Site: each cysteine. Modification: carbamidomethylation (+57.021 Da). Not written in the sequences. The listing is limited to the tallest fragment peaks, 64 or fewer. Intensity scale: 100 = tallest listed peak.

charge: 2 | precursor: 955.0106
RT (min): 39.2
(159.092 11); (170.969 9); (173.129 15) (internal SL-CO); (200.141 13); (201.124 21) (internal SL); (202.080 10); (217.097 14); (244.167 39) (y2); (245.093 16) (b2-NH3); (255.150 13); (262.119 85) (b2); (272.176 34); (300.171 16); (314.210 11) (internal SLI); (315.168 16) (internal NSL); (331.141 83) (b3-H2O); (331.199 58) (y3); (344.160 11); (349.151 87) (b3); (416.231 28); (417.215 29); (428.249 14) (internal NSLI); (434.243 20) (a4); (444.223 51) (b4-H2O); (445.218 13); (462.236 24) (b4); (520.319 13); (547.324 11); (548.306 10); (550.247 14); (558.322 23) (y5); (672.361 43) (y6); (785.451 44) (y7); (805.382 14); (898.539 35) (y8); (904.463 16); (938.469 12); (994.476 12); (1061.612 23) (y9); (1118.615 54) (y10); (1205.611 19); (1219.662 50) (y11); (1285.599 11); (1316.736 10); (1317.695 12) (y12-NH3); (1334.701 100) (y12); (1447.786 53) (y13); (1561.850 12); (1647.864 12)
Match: FNSLIDTGYLINNISPK
How sure: high, 99%
Alternatives: none close
Modified residues: none; Calculated monoisotopic mass: 1907.9993 Da; Matched intensity: 73%; Observed mass: 1908.007 Da; Order not fixed by the main ion series: F1-N2, N13-I14, P16-K17

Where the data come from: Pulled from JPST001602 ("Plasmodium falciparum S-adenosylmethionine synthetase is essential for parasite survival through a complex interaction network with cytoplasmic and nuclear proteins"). Experimental condition: organism: Plasmodium falciparum; strain: NF54; extract: streptavidin pull-down of biotinylated proteins; method: nanoLC-MS/MS Orbitrap Exploris 480 DDA positive mode. Proteolytic enzyme: trypsin. Fragmentation type: HCD.